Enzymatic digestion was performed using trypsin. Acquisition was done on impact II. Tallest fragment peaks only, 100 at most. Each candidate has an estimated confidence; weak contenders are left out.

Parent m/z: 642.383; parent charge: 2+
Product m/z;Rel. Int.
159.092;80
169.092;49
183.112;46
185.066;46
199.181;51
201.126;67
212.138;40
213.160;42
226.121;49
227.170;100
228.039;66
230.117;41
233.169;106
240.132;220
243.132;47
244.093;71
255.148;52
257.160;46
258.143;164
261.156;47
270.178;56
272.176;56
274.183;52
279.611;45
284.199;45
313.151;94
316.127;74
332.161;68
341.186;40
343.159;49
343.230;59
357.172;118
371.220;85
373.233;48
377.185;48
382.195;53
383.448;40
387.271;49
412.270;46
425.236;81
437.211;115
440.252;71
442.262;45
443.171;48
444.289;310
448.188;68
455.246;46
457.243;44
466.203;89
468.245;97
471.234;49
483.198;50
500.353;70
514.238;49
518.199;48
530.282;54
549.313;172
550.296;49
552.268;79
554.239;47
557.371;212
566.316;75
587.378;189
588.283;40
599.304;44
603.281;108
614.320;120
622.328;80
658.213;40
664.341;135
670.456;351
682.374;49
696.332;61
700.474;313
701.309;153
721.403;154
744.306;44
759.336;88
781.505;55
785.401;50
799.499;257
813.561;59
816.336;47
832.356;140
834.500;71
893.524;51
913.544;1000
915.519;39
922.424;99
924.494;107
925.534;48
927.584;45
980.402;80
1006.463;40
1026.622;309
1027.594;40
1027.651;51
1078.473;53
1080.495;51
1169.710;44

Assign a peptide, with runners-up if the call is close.
GSILNELIGLVR 99%

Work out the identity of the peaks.
b3-H2O: 240.13
y2-NH3: 257.16
b3: 258.14
int(GLV): 270.18
y2: 274.18
a4: 343.23
int(LNE): 357.17
b4: 371.22
y3: 387.27
y4: 444.29
b5-NH3: 468.25
y5: 557.37
y6: 670.46
y7: 799.50
y8: 913.54
y9: 1026.62

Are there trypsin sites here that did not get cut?
No missed sites.

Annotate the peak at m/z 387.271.
m/z 387.271 is due to y3, that is, the last 3 residues (LVR), charge 1+.

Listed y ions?
y2, y3, y4, y5, y6, y7, y8 and y9.